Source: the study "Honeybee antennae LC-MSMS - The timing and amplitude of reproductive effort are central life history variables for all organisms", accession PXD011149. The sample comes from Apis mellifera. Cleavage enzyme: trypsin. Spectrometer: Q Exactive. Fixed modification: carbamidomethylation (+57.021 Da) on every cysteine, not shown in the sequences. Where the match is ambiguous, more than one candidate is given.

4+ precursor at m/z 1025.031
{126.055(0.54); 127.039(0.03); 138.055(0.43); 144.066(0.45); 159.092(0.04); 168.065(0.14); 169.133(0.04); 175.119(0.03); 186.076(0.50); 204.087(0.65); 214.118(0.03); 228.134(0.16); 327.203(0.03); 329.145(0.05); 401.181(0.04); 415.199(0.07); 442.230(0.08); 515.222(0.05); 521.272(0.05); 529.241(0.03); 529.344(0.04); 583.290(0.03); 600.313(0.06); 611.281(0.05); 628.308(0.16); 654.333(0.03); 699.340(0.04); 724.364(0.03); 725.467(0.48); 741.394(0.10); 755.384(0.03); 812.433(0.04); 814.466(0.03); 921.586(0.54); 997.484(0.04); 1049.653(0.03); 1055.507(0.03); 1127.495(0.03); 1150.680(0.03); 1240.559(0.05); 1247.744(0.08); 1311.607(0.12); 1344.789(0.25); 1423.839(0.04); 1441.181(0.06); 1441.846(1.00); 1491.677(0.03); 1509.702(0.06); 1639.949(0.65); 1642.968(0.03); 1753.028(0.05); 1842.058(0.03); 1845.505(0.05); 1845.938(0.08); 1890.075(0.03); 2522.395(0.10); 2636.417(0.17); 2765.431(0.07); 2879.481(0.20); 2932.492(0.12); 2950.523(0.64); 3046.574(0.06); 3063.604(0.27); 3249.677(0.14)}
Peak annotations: y(1) (175.119), y(4) (529.344), y(6) (725.467), y(8) (921.586), y(9) (1049.653), y(10) (1150.680), y(11) (1247.744), y(12) (1344.789), y(13) (1441.846), y(15) (1639.949), y(16) (1753.028), y(17) (1890.075), y(24) (2522.395), y(25) (2636.417), y(26) (2765.431), y(27) (2879.481), y(28) (2950.523), y(29) (3063.604), y(30) (3249.677), b(2) (228.134), b(3) (327.203), b(4) (442.230), b(5) (628.308), b(6) (741.394), b(7) (812.433), b(9) (1055.507), y(13)-H2O (1423.839), y(28)-H2O (2932.492), y(29)-NH3 (3046.574), b(5)-NH3 (611.281), b(6)-NH3 (724.364), a(5) (600.313), HexNAc fragment oxonium (138.055), HexNAc fragment oxonium (144.066), HexNAc-2H2O oxonium (168.065), HexNAc-H2O oxonium (186.076), HexNAc oxonium (204.087), Y0²⁺ (1845.938), int(NV) (214.118), int(NVD) (329.145), int(VDW) (401.181), int(DWL) (415.199), int(NVDW) (515.222), int(PPPTQ) (521.272), W immonium (159.092)
Top candidate: INVDWLANENGATFQGAHLPTPPPTQPVPVLIQR with O-linked sugar of composition HexNAc2 (+406.159 Da); the site is not settled
P(correct): 90%
Could also be: nothing close